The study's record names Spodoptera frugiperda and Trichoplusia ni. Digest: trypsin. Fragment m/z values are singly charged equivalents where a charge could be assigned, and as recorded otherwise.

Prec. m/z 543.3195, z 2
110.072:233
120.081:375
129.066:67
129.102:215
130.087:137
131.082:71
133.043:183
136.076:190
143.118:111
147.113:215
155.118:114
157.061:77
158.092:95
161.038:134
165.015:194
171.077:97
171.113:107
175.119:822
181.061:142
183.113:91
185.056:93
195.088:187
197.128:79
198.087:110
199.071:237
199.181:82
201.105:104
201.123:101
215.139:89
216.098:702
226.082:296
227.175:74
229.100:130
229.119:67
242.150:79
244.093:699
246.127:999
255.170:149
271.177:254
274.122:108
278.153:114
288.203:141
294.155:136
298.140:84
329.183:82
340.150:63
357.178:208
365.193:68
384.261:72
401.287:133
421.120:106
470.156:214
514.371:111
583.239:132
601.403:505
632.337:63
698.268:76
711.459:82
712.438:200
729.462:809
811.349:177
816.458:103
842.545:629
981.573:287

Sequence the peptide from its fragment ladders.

Precursor neutral mass is 1084.624 Da (m/z 543.3195, charge state 2+).

y fragments, read from the C-terminus, starting with one water and one proton (19.018):
y1 175.119: +156.101 = R
y2 288.203: +113.084 = L/I
y3 401.287: +113.084 = L/I
y4 514.371: +113.084 = L/I
y5 601.403: +87.032 = S
y6 729.462: +128.059 = Q
y7 842.545: +113.083 = L/I
Delta mass, final y ion to intact peptide (MH+): 243.09 = possibly D + Q, or E + N, or G + W

b-ion series, N-terminus onward, starting at 1.007 (a proton):
b2 244.093: +243.086 = possibly D + Q, or E + N, or G + W
b3 357.178: +113.085 = L/I

Combined: [243.086]LQSLLLR. These steps give only the mass of each gap. I and L are not distinguished.

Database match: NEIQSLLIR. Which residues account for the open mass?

Gap 243.086 -> NE (243.086)
Its calculated mass is 1084.624 Da, and the precursor gives 1084.624.

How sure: high
Assigned peaks:
175.119 y1
288.203 y2
401.287 y3
514.371 y4
601.403 y5
729.462 y6
842.545 y7
244.093 b2
357.178 b3
158.092 y1-NH3
271.177 y2-NH3
384.261 y3-NH3
712.438 y6-NH3
226.082 b2-H2O
340.150 b3-NH3
216.098 a2
329.183 a3
183.113 SL-H2O internal
199.181 LL-CO internal
201.123 SL internal
227.175 LL internal
242.150 IQ internal